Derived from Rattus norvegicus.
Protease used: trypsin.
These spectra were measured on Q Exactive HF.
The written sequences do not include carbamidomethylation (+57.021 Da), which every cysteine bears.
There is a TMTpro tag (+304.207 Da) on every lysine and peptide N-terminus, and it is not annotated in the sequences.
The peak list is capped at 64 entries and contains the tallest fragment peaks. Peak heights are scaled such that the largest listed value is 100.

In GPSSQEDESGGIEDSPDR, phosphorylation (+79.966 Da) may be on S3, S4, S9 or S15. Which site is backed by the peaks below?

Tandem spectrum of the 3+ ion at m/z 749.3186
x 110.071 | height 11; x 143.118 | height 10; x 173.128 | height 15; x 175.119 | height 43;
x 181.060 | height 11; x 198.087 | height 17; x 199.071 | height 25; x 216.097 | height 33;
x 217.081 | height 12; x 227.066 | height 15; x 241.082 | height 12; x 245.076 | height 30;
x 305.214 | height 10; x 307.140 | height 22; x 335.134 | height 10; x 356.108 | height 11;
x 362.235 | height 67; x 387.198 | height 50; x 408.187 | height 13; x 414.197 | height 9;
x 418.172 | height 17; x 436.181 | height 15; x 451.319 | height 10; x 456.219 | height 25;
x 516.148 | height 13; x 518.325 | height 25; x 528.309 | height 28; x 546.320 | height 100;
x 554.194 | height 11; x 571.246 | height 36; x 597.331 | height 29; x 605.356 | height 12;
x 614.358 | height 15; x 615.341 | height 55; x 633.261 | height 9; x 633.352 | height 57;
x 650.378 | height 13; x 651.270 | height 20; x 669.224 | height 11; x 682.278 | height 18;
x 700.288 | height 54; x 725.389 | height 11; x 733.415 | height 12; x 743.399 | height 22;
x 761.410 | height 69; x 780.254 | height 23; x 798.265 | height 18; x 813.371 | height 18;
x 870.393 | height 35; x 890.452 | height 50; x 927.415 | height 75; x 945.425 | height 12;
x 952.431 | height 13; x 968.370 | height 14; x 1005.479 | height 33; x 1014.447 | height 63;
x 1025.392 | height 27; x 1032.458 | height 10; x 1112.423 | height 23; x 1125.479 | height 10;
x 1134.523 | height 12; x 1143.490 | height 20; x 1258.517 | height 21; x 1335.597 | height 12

Assigned site S15: GPSSQEDESGGIEDS[Phospho]PDR. Looking at y6 at 798.265, y8 at 968.370 and y9 at 1025.392, the match is with S15, not with S9. Agreement with b4 at 633.352, b5 at 761.410 and b6 at 890.452 is found for S15 but not for S4. Checked against b3 at 546.320, b4 at 633.352 and b5 at 761.410: S15 fits, no fit for S3.

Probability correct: 0.99
Peak identities:
175.12  y1
387.20  y3
554.19  y4
669.22  y5
798.27  y6
968.37  y8
1025.39  y9
1112.42  y10
362.24  b1
546.32  b3
633.35  b4
761.41  b5
890.45  b6
1005.48  b7
1134.52  b8
1335.60  b11
456.22  y4-H3PO4
571.25  y5-H3PO4
700.29  y6-H3PO4
780.25  y6-H2O
813.37  y7-H3PO4
870.39  y8-H3PO4
927.42  y9-H3PO4
1014.45  y10-H3PO4
1143.49  y11-H3PO4
1258.52  y12-H3PO4
528.31  b3-H2O
615.34  b4-H2O
743.40  b5-H2O
518.33  a3
605.36  a4
733.42  a5
198.09  SQ-H2O internal
199.07  ES-H2O internal
216.10  SQ internal
217.08  ES internal
227.07  ED-H2O internal
245.08  ED internal
305.21  tag ion